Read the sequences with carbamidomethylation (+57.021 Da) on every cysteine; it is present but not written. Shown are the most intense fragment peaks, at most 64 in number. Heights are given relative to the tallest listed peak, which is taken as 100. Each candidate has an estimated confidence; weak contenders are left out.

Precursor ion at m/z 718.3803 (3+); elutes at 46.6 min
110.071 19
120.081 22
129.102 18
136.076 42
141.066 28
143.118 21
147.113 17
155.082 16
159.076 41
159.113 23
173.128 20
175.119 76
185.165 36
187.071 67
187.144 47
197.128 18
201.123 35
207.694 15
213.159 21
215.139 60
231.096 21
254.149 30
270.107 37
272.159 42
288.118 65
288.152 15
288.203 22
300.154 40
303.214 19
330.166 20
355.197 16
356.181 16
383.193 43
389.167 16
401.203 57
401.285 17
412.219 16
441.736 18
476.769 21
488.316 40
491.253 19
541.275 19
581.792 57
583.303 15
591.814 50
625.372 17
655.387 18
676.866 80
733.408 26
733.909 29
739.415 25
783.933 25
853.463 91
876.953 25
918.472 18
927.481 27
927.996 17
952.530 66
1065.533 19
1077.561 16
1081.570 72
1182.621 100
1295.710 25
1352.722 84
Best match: ADITGETLGLTEVNNHSLIR - 99%
PTMs: none | Calculated monoisotopic mass: 2152.1124 Da | Error: +3.1 ppm | Explained intensity: 74% | Backbone bonds with an ion: 17 of 19 | Neutral mass: 2152.119 Da
Annotation: 175.119 (y1), 288.203 (y2), 401.285 (y3), 488.316 (y4), 625.372 (y5), 739.415 (y6), 853.463 (y7), 952.530 (y8), 476.769 (y8++), 1081.570 (y9), 1182.621 (y10), 591.814 (y10++), 1295.710 (y11), 1352.722 (y12), 676.866 (y12++), 733.408 (y13++), 783.933 (y14++), 876.953 (y16++), 927.481 (y17++), 187.071 (b2), 300.154 (b3), 401.203 (b4), 583.303 (y10-NH3++), 918.472 (y17-H2O++), 383.193 (b4-H2O), 159.076 (a2), 272.159 (a3), 173.128 (int SL-CO), 187.144 (int IT-CO), 197.128 (int IT-H2O), 201.123 (int SL), 215.139 (int IT), 231.096 (int ET), 270.107 (int TGE-H2O), 288.118 (int TGE), 330.166 (int DIT), 389.167 (int TGET), 110.071 (immonium H), 733.909 (y13++ M+1)

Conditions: The peptides result from digestion with trypsin. For these measurements the instrument was Q Exactive and fragmentation was done by HCD.